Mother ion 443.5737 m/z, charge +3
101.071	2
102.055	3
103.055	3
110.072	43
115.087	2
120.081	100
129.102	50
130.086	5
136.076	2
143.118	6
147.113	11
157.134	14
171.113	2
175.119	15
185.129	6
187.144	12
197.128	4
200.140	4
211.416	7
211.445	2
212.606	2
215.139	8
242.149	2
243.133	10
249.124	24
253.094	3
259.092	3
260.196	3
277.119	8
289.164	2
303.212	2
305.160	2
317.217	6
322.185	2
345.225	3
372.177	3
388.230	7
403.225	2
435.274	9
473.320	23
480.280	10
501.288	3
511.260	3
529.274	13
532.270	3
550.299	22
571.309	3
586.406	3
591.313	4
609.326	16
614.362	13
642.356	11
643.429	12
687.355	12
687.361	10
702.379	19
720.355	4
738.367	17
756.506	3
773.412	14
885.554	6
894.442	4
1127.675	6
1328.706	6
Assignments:
175.119,y1 +R
322.185,y2 +F
435.274,y3 +I
550.299,y4 +D
687.355,y5 +H
529.274,b5
642.356,b6 +I
894.442,b8 +HD
305.160,y2-NH3
120.081,b2-NH3^2
511.260,b5-H2O
614.362,a6
1328.706,precursor
102.055,imm(E)
110.072,imm(H)
Candidate peptides:
#1 RVGESIHDIFR, 0.99
Modifications: none
Molecular formula: C58H93N19O17
Calculated monoisotopic mass: 1327.6997 Da
Precursor error: -0.3 ppm
Protein match: Ribonuclease J1 (rnjA, Q45493)
Residues: 210-220
Measured neutral mass: 1327.699 Da
Order not fixed by the main ion series: R1-S5

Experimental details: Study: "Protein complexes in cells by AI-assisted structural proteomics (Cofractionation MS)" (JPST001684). The sample originates from Bacillus subtilis subsp. subtilis str. 168. Sample details: strain: 168. The sample was digested using trypsin. Run on Q Exactive.